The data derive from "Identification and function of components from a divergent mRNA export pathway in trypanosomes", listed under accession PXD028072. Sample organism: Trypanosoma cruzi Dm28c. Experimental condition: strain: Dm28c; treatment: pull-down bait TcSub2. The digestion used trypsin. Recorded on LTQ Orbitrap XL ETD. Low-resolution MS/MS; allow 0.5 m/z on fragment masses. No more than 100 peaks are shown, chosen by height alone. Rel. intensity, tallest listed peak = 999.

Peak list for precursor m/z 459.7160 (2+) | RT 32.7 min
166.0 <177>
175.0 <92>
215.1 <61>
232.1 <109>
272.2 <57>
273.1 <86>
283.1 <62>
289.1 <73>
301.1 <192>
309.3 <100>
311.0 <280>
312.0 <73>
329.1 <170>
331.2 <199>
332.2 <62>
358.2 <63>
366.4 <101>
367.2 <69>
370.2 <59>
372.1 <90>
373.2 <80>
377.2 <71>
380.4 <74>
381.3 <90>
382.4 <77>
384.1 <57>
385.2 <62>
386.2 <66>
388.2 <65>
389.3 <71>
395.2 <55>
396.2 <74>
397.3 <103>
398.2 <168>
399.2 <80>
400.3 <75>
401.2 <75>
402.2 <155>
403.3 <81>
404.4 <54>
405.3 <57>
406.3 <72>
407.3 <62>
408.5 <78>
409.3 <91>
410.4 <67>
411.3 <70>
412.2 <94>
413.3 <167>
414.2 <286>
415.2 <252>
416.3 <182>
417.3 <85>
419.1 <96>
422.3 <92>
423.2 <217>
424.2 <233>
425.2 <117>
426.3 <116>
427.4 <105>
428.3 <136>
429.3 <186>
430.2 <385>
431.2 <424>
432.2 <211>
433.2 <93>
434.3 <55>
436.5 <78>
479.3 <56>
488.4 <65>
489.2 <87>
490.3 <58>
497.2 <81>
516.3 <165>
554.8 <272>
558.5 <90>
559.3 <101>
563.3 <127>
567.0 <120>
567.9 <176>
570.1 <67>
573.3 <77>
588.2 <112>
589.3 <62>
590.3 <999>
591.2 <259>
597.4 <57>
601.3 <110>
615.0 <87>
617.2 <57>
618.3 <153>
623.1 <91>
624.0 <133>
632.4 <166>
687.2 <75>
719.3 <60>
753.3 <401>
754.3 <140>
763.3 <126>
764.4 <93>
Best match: (+27.99)-HYC(+57.02)VVGR
ID confidence: probable
Mods: formylation on the N-terminus and carbamidomethylation on C3; Elemental formula: C39H59N13O11S; Precursor mass error: -0.4 ppm; Explained intensity: 32%; Bond coverage: 6 of 6; Precursor neutral mass: 917.417 Da; Stretches of unproven order: none
Fragment ions:
  175.0 y1
  232.1 y2
  331.2 y3
  430.2 y4
  590.3 y5
  753.3 y6
  166.0 b1
  329.1 b2
  489.2 b3
  588.2 b4
  687.2 b5
  215.1 y2-NH3
  413.3 y4-NH3
  573.3 y5-NH3
  311.0 b2-H2O
  570.1 b4-H2O
  301.1 a2
  591.2 y5 iso1
  754.3 y6 iso1